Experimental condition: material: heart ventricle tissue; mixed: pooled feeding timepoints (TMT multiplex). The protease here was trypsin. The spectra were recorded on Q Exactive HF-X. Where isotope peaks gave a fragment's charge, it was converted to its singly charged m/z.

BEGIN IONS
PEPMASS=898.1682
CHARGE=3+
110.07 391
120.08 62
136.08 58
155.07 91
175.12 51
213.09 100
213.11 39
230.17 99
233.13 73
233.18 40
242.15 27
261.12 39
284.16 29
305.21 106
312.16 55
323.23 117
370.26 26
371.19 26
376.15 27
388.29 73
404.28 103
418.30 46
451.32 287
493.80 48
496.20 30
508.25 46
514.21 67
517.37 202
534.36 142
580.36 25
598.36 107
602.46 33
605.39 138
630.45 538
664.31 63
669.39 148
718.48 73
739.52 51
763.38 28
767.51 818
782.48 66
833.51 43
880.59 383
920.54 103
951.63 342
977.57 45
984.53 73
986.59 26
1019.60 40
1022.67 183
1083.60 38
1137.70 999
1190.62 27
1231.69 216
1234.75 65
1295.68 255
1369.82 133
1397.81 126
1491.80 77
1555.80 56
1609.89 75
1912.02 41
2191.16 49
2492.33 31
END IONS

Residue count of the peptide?
Its length is 19 residues.

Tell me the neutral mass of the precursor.
2691.483 Da, found by subtracting 1.00728 from the m/z and multiplying the difference by 3.

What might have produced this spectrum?
(tmtpro)-VLLHLAADPYPDVSDLAM(ox)K(tmtpro) [confident]

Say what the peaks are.
110.07 is Imm-H; 136.08 is Imm-Y; 213.09 is int(DP); 233.13 is int(PY-CO); 261.12 is int(PY); 305.21 is whole tag; 312.16 is int(PDV); 371.19 is int(LAAD); 376.15 is int(DPY); 404.28 is b1; 451.32 is y1; 514.21 is int(PDVSD); 517.37 is b2; 534.36 is y2-CH4SO; 598.36 is y2; 602.46 is a3; 605.39 is y3-CH4SO; 630.45 is b3; 669.39 is y3; 718.48 is y4-CH4SO; 739.52 is a4; 767.51 is b4; 782.48 is y4; 833.51 is y5-CH4SO; 880.59 is b5; 920.54 is y6-CH4SO; 951.63 is b6; 984.53 is y6; 1019.60 is y7-CH4SO; 1022.67 is b7; 1083.60 is y7; 1137.70 is b8; 1231.69 is y9-CH4SO; 1234.75 is b9; 1295.68 is y9; 1369.82 is a10; 1397.81 is b10; 1491.80 is y11-CH4SO; 1555.80 is y11; 1609.89 is b12

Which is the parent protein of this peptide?
Regulatory-associated protein of mTOR (RPTOR, A0A9F5J057), residues 444 to 462.